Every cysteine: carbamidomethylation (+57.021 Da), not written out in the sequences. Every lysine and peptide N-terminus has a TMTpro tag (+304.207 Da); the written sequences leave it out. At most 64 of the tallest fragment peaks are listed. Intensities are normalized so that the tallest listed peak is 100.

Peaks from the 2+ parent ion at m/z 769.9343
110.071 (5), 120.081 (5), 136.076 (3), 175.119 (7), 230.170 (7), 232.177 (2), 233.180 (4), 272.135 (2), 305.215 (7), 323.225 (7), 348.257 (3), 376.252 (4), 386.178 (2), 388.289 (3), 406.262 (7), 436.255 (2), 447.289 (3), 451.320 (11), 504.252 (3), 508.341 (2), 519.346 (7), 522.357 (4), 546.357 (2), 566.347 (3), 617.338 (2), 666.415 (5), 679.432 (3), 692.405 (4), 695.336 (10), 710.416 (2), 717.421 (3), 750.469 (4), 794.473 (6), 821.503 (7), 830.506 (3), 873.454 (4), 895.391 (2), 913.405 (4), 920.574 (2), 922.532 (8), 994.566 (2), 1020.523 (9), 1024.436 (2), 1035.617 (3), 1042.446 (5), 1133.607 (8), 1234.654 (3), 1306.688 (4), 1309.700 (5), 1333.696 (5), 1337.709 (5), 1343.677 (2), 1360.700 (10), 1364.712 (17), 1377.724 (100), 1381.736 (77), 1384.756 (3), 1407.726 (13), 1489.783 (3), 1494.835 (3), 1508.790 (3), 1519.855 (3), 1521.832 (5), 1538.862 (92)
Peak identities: 175.119: y1 +R, 504.252: y4 +TNN, 617.338: y5 +I, 873.454: y7 +QQ, 1020.523: y8 +F, 1133.607: y9 +I, 406.262: b1 +T, 519.346: b2 +I, 666.415: b3 +F, 794.473: b4 +Q, 922.532: b5 +Q, 1035.617: b6 +I, 272.135: y2-NH3, 386.178: y3-NH3, 1538.862: p, 120.081: immonium F, 305.215: tag ion
Ranking:
#1 TIFQQITNNR (confidence 90%)
Calculated mass: 1537.8537 Da
Explained intensity: 32%
Backbone bonds with an ion: 7 of 9
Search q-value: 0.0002
Species: Rattus norvegicus
Observed mass: 1537.854 Da
Residues whose order the peaks leave open: T7-N9

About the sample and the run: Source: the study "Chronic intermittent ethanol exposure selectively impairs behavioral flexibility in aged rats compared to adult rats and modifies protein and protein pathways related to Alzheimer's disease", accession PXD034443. Organism: Rattus norvegicus. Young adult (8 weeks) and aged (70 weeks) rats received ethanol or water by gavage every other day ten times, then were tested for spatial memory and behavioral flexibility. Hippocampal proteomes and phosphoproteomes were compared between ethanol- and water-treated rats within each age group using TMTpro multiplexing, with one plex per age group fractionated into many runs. Conditions of this sample: material: hippocampus; time: aged (70 weeks old at start); tmt mix: ethanol gavage and water gavage rats; fraction: 16. The protein sample was treated with trypsin for digestion. The experiment used Q Exactive HF as its mass spectrometer.